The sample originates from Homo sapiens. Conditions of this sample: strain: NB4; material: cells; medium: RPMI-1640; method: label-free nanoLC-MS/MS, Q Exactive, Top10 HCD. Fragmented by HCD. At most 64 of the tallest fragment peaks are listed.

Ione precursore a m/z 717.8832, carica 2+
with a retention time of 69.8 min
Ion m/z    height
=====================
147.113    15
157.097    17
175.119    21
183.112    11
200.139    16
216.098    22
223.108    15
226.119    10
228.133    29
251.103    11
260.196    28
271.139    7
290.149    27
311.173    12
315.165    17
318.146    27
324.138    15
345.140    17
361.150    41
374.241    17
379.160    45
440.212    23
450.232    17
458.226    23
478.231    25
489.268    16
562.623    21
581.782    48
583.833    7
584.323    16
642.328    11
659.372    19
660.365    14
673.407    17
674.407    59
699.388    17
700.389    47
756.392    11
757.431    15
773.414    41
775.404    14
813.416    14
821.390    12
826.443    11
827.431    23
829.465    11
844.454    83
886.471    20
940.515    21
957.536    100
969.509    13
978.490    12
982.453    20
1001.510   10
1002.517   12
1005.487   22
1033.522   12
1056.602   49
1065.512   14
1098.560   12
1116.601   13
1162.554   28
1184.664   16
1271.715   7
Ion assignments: 200.14: int. QV-CO, 216.10: int. SQ, 223.11: a2, 228.13: int. QV, 251.10: b2, 260.20: y2, 315.17: int. SQV, 361.15: b3-H2O, 374.24: y3, 379.16: b3, 450.23: a4, 478.23: b4, 489.27: y4, 583.83: y11-H2O 2+, 584.32: y11-NH3 2+, 659.37: y6, 756.39: y7-NH3, 773.41: y7, 826.44: y8-H2O, 827.43: y8-NH3, 844.45: y8, 940.52: y9-NH3, 957.54: y9, 1056.60: y10, 1184.66: y11
Peptide call: YSQVLANGLDNKL (firm, 99%)
Formula: C63H103N17O21; Precursor mass error: +0.3 ppm; Share of listed intensity explained: 49%; Bond coverage: 9 of 12; From protein: Small ribosomal subunit protein uS13 (RPS18, P62269); Protein's organism: Homo sapiens; Neutral mass: 1433.752 Da